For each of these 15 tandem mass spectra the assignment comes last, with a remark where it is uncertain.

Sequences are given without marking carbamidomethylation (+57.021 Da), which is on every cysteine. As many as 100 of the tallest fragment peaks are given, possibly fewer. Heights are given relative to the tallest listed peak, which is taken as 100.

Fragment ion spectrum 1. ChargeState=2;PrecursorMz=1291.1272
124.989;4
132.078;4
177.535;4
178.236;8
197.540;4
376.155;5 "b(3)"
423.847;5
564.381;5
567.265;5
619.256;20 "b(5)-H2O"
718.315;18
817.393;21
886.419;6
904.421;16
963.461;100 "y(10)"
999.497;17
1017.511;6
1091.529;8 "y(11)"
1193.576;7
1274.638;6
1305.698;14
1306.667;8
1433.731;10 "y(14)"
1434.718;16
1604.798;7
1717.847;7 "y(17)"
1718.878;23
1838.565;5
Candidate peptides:
* M[Oxidation]LDFNNINGLQLTQPATQGGYGGR, probability 60%

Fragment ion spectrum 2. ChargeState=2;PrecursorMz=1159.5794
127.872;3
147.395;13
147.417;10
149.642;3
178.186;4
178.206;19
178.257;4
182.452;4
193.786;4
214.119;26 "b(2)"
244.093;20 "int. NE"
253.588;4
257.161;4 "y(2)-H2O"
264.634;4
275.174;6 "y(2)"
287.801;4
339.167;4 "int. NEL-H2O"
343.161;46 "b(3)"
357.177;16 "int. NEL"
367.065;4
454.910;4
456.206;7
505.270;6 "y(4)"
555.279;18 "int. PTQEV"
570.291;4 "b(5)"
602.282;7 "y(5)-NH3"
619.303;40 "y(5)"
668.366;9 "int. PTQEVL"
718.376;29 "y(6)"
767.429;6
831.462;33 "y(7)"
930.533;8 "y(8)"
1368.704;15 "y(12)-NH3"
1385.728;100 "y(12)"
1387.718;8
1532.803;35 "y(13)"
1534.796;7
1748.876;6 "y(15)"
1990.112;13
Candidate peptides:
* VNELNSEFPTQEVLVNTEQK, probability 99%

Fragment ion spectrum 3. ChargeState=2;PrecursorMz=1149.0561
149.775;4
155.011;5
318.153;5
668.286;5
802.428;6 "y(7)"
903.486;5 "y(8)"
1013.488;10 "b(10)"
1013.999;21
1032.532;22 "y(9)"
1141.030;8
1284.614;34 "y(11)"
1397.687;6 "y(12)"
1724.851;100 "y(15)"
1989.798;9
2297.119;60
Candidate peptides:
* VGDGPFPTELHDETGSLLQER, probability 90%

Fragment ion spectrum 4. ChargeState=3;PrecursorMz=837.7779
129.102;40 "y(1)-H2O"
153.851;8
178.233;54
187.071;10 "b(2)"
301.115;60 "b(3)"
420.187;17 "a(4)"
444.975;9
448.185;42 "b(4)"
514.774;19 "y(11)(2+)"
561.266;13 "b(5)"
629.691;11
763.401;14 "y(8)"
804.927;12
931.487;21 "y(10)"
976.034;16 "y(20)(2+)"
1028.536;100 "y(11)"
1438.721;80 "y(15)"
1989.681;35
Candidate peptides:
* DANFIVTAIKPAQNPPAAAASTNTK, probability 90%

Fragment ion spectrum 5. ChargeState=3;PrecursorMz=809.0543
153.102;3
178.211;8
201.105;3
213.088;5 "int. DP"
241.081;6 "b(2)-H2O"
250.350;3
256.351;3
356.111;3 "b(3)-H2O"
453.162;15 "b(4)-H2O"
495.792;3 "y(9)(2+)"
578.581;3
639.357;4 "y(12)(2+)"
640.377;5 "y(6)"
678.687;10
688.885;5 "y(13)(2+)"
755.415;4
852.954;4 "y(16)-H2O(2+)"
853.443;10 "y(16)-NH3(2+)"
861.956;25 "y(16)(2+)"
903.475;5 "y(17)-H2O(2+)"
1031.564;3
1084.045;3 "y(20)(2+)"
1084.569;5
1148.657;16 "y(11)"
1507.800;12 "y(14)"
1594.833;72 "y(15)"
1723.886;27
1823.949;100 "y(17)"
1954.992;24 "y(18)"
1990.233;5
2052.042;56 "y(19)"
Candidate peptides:
* EEDPMTQSMVETGPPRPAPLSR, probability 99%

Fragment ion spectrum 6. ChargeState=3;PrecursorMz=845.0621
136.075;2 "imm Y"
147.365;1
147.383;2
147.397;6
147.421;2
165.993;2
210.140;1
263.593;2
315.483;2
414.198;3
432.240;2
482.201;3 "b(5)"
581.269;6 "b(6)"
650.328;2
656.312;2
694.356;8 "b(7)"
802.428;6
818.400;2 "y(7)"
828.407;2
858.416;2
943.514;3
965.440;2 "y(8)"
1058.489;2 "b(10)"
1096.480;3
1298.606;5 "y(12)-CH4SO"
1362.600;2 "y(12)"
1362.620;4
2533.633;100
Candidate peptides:
* GSHEAVLYNSIPENGM[Oxidation]PQAEVM[Oxidation]K, probability 90%

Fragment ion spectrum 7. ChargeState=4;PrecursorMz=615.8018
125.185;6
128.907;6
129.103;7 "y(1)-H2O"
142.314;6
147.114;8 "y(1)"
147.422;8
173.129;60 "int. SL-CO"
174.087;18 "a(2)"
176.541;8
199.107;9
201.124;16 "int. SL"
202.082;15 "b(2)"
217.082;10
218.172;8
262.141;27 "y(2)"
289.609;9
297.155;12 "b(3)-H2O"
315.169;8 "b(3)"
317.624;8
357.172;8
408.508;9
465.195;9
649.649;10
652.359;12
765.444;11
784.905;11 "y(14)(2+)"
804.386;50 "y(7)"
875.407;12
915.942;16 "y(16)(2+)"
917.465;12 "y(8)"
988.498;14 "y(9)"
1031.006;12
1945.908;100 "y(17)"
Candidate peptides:
* NSLSLDMMTHLTQAINANKDDK, probability 90%

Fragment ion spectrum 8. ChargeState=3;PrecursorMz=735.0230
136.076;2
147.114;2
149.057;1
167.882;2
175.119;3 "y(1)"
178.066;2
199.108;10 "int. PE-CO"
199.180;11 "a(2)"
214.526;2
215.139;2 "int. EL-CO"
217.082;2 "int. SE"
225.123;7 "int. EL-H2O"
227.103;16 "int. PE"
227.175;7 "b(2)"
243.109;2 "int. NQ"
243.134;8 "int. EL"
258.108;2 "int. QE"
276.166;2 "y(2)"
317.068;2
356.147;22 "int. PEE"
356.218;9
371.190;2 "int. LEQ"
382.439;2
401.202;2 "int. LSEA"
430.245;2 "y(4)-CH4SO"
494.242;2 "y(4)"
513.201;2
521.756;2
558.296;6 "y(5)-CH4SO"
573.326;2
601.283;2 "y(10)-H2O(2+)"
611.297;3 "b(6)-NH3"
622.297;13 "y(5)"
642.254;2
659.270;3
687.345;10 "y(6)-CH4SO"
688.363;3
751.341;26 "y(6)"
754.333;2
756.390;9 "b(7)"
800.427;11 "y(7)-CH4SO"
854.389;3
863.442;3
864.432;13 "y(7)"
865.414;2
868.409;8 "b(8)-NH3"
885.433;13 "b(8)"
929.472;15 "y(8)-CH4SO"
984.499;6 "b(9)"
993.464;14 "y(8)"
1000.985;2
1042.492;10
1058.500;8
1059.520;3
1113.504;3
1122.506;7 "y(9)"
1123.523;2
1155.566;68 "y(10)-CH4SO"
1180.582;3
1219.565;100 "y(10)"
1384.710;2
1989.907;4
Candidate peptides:
* ILSEANQEVPEELEQM[Oxidation]ATR, probability 98%

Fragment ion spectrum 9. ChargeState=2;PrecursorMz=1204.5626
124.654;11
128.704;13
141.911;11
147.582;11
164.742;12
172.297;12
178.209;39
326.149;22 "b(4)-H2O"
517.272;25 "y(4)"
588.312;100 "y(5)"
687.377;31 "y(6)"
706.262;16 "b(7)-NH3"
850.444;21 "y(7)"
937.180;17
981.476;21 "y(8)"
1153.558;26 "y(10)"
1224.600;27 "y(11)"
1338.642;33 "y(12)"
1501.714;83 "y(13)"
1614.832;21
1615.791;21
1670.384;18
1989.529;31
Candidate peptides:
* GNTAYDTALYNAATMYVAQQNK, probability 90%

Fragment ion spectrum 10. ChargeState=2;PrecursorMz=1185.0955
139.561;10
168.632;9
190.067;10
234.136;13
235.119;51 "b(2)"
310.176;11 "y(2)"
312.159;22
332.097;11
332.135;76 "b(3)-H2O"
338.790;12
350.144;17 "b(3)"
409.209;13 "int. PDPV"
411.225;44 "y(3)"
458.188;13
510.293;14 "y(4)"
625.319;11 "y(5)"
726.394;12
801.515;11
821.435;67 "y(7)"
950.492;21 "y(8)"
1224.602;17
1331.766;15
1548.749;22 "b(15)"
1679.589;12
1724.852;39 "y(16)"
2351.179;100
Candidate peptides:
* HPDPVVETASLSSVEPVDVTYK, probability 90%

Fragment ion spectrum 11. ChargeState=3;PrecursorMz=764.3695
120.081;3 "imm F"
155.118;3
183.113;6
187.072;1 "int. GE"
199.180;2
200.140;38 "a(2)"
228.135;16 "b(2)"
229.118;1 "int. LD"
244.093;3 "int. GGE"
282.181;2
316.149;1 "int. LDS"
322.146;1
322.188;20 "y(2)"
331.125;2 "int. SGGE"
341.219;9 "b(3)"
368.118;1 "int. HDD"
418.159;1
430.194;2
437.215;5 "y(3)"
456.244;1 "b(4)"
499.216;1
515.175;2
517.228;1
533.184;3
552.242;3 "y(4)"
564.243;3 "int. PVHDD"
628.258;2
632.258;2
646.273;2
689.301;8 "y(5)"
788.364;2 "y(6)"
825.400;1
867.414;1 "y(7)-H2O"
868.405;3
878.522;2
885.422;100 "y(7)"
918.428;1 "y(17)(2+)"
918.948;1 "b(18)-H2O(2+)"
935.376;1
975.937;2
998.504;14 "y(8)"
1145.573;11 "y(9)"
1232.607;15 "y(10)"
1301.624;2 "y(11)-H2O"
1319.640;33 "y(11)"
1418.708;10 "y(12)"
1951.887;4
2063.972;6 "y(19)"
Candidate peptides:
* NLLDSSGGEVSSFIPVHDDFR, probability 99%

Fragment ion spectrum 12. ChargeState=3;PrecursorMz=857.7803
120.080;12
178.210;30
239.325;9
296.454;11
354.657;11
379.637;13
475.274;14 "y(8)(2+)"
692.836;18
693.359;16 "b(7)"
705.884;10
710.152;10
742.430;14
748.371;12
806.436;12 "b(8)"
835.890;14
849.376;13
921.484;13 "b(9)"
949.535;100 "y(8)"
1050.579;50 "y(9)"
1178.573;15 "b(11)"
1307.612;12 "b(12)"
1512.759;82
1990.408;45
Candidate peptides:
* HLSQVGALDQEETLTPLGWHLAR, probability 90%

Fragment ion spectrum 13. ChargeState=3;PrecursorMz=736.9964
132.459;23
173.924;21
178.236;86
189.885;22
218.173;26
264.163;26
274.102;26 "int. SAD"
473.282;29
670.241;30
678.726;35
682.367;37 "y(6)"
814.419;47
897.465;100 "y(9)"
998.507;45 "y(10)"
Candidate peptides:
* ENSADSAFGSSSATGASPVSHSR, probability 60%

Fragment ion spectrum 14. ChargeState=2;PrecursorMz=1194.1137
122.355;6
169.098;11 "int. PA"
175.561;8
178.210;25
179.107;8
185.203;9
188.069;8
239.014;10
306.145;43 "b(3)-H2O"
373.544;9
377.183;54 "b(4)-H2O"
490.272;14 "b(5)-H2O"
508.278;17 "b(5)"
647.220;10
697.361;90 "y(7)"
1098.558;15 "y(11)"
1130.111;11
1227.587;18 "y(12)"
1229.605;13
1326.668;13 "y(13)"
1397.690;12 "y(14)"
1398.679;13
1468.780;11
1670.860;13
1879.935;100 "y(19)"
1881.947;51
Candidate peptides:
* EPPALPLSNAAVESNTVPEAGAPR, probability 90%

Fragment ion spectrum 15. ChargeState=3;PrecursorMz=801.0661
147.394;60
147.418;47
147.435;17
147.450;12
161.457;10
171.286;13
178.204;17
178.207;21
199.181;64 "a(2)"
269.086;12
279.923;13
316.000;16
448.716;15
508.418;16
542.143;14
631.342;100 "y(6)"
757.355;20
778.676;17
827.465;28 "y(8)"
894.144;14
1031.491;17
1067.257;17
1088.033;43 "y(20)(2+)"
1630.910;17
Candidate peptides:
* IINNSDNSDKDKETPVPANTTK, probability 60%

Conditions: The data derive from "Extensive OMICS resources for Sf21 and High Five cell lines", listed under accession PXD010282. Species listed for the study: Spodoptera frugiperda and Trichoplusia ni. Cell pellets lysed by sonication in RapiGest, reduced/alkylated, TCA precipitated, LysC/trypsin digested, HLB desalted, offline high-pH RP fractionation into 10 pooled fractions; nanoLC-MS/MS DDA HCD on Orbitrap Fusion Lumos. Peptides were produced with trypsin as the protease. Processing: isotope clusters collapsed and converted to charge 1; other peaks left as measured.